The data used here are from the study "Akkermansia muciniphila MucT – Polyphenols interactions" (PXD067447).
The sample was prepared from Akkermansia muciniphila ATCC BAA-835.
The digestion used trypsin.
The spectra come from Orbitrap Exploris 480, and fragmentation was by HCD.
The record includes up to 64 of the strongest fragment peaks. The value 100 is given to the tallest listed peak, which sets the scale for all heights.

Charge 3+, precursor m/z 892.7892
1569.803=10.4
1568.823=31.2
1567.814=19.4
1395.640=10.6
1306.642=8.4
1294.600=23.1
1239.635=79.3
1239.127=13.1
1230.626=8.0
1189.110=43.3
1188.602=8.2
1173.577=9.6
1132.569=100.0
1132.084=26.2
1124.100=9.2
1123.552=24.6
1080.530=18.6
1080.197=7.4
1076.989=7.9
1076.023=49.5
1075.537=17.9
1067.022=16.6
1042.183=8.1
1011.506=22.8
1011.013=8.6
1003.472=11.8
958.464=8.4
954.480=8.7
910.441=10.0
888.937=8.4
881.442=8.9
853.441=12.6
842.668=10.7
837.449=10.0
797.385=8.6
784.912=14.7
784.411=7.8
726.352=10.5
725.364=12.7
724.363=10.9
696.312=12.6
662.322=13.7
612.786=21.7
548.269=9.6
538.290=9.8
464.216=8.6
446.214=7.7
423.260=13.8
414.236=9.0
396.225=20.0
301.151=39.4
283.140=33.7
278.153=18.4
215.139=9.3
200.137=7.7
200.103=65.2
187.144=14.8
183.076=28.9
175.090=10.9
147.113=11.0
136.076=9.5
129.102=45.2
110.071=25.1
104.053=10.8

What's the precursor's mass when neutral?
A neutral mass of 2675.346 Da follows from (m/z − 1.00728) × 3.

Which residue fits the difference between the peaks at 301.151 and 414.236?
The gap equals 113.085 and corresponds to leucine or isoleucine (L/I), which has a residue mass of 113.084.

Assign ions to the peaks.
147.113 y1
423.260 y3
538.290 y4
724.363 y5
837.449 y6
1567.814 y12
784.411 y12(2+)
1011.013 y16(2+)
1075.537 y17(2+)
1188.602 y19(2+)
1239.127 y20(2+)
200.103 b2
301.151 b3
414.236 b4
129.102 y1-H2O
1067.022 y17-NH3(2+)
1123.552 y18-NH3(2+)
1230.626 y20-NH3(2+)
183.076 b2-NH3
283.140 b3-H2O
396.225 b4-H2O
954.480 b9-H2O
110.071 H immonium
136.076 Y immonium
784.912 y12(2+) iso1
1568.823 y12 iso1

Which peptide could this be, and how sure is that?
1. AQTIIENCVHPDYKNILWDYLK	99%
Likely co-fragmented peptide: MAKDVDNALHEVIQTWGHKTPEEAAAYVADMK (4+, m/z 892.94): y2 278.153, y4 464.216, y6 726.352, y7 797.385, b9 958.464, y12 1294.600, y13 1395.640